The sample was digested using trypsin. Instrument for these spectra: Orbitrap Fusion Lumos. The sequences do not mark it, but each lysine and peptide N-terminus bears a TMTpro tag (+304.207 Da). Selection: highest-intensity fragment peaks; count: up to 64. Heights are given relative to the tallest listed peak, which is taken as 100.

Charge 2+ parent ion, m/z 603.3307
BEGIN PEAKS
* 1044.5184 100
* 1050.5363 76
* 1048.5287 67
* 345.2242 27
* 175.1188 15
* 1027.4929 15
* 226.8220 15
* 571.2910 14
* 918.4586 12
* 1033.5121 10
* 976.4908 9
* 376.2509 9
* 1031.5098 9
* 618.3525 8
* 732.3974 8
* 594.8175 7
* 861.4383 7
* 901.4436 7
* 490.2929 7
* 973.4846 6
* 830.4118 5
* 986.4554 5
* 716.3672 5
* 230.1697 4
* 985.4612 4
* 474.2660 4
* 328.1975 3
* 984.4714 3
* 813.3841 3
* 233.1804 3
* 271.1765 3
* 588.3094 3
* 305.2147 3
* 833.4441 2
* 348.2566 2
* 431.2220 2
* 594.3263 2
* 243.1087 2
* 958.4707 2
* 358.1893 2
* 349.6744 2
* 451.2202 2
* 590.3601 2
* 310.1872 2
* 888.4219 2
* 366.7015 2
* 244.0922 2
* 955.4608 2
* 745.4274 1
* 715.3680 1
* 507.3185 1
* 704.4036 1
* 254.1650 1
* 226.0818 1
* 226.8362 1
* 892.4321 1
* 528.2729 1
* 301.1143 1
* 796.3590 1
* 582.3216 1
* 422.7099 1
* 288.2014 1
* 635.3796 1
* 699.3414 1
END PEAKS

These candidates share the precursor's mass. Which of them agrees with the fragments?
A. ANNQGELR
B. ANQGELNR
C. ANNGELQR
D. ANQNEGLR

D fits best. Matched ions (b and y): 9 for A, 7 for B, 5 for C and 13 for D.

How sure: firm, 99%
Peak identities:
y1 175.1188
y2-NH3 271.1765
y2 288.2014
NEG internal 301.1143
cleaved tag 305.2147
y3-NH3 328.1975
y3 345.2242
a1 348.2566
b1 376.2509
y4 474.2660
b2 490.2929
y5 588.3094
a3 590.3601
p-H2O^2 594.3263
p-NH3^2 594.8175
b3 618.3525
y6-NH3 699.3414
a4 704.4036
b4-NH3 715.3680
y6 716.3672
b4 732.3974
y7-NH3 813.3841
y7 830.4118
a5 833.4441
b5 861.4383
b6 918.4586